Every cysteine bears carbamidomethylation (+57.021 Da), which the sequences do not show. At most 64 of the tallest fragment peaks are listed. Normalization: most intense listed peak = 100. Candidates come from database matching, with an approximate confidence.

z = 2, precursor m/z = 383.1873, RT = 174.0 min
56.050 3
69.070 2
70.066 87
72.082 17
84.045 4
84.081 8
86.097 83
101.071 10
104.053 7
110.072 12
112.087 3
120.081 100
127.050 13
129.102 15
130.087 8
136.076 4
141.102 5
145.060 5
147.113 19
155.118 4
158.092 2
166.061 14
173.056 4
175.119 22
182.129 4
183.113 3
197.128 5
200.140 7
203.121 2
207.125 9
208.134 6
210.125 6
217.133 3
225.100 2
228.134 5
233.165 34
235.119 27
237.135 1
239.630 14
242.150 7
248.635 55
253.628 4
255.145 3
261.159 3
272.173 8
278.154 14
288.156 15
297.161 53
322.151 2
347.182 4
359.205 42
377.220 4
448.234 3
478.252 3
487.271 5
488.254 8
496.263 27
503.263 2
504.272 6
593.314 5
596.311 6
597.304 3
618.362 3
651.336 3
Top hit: GDPHSPR (confidence 0.98)
Modifications: none
Precursor error: +4.6 ppm
Matched intensity: 46%
Bonds covered: 5 of 6
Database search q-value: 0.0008
Taxon: Felis catus
Observed mass: 764.360 Da
Stretches of unproven order: G1-D2
Annotated peaks:
m/z 70.066: Imm-P
m/z 248.635: y4++
m/z 297.161: y5++
m/z 359.205: y3
m/z 235.119: internal-PH
m/z 496.263: y4
m/z 175.119: y1
m/z 288.156: y5-H2O++
m/z 239.630: y4-H2O++
m/z 110.072: Imm-H
m/z 207.125: internal-PH-CO
m/z 272.173: y2
m/z 145.060: a2
m/z 593.314: y5
m/z 173.056: b2
m/z 112.087: Imm-R-NH3
m/z 478.252: y4-H2O
m/z 255.145: y2-NH3
m/z 322.151: internal-PHS
m/z 158.092: y1-NH3
m/z 225.100: internal-HS

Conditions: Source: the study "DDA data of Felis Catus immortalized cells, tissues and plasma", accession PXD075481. The biological material was derived from Felis catus. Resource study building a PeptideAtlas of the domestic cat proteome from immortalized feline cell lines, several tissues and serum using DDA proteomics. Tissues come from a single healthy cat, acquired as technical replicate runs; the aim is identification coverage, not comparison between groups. Experimental condition: material: brain tissue; health: healthy. Digestion protease: trypsin. Setup: Q Exactive HF, HCD.